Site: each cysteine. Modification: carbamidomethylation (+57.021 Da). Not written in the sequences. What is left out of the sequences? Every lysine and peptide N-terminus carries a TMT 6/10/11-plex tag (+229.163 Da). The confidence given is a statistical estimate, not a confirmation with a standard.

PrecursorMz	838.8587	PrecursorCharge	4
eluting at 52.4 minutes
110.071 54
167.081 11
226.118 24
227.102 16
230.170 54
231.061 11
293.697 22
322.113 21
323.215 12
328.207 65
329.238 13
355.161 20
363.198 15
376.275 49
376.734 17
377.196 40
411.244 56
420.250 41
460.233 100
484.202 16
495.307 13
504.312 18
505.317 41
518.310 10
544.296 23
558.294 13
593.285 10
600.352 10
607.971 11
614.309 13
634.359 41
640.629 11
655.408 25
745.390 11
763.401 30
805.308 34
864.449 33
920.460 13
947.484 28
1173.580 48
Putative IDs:
* VTRS(+79.97)PS(+79.97)PVPQEEHS(+79.97)DPEM(+15.99)TEEEK, probability 98%
Explained intensity: 70%
Backbone bonds with an ion: 8 of 22
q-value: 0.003
Protein's organism: Homo sapiens
Assignments:
110.071: imm. H
226.118: int PQ
227.102: int PE
230.170: intact tag
293.697: b3++
328.207: b4-H3PO4++
329.238: b1
355.161: int PQE
376.275: y1
376.734: b5-H3PO4++
377.196: b4++
460.233: b6-H3PO4++
484.202: int PQEE
505.317: y2
558.294: b8-H3PO4++
634.359: y3
655.408: b4-H3PO4
745.390: y4-H2O
763.401: y4
864.449: y5
947.484: y6-CH4SO
1173.580: y8-CH4SO

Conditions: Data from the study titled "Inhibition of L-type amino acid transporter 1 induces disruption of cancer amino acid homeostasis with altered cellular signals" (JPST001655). The sample is from Homo sapiens. Conditions of this sample: material: biliary tract cancer cells; strain: KKU-100; time: 15 min; extract: Fe(III)-IMAC phosphopeptide enrichment. The digestion used trypsin. What were the spectra measured on? Q Exactive.